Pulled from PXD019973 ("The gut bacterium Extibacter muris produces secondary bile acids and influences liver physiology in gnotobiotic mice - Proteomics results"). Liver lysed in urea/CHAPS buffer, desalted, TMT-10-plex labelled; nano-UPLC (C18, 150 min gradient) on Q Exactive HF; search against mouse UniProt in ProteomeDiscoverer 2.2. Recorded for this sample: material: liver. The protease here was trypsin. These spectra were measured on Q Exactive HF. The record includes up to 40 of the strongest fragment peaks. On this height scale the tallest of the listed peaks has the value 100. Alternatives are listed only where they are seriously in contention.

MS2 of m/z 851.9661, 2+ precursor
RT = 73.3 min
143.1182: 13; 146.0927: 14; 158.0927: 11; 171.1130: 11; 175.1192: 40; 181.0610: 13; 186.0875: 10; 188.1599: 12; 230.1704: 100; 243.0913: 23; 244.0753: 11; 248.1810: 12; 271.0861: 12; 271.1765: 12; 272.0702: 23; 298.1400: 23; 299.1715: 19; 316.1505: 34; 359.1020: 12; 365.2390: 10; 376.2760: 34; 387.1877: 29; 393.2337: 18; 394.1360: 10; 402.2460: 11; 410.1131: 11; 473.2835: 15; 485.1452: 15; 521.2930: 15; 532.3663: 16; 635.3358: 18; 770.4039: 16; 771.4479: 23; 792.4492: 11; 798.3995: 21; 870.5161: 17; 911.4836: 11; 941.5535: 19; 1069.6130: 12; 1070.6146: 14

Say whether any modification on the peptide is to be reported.
Yes. Present: a TMT 6/10/11-plex tag on the N-terminus and a TMT 6/10/11-plex tag on K10.

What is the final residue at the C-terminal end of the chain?
K = lysine.

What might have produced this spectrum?
[TMT6plex]-YQNYIMEGVK[TMT6plex] (0.99)

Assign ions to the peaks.
230.1704 = whole tag, 365.2390 = a1, 376.2760 = y1, 393.2337 = b1, 521.2930 = b2, 532.3663 = y3, 635.3358 = b3, 770.4039 = a4, 792.4492 = y5, 798.3995 = b4, 911.4836 = b5

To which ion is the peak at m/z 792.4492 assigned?
The ion y5 gives the peak at m/z 792.4492; it corresponds to the last 5 residues (MEGVK), charge 1+.

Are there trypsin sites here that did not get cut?
There are none.